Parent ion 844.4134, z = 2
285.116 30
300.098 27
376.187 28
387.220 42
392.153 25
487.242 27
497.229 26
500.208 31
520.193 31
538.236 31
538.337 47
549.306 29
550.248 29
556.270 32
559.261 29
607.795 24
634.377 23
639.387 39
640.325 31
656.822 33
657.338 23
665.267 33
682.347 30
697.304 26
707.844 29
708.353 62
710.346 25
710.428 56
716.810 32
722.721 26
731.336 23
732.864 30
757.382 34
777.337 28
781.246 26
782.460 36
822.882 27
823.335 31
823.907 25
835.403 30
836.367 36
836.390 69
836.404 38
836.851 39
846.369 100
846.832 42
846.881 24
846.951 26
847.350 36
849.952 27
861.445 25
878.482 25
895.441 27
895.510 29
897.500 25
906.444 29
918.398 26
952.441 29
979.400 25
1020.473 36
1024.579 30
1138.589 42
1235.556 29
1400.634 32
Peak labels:
ion	m/z
y4	538.34
y5	639.39
y6	710.43
y8	895.51
y10	1138.59
y12^2	707.84
b5	550.25
b6	665.27
b13	1400.63
b14^2	757.38
y8-NH3	878.48
precursor-H2O^2	835.40
VFE internal	376.19
Assignment: SSVFEDQNAATHLIR, 0.99
Modified residues: none; Error: -12.0 ppm; Intensity explained: 22%; Backbone bonds with an ion: 9 of 14; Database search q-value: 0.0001; Neutral mass: 1686.812 Da

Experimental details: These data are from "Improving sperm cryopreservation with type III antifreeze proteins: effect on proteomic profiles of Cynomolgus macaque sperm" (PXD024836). For digestion, trypsin was used. The instrument used was timsTOF Pro.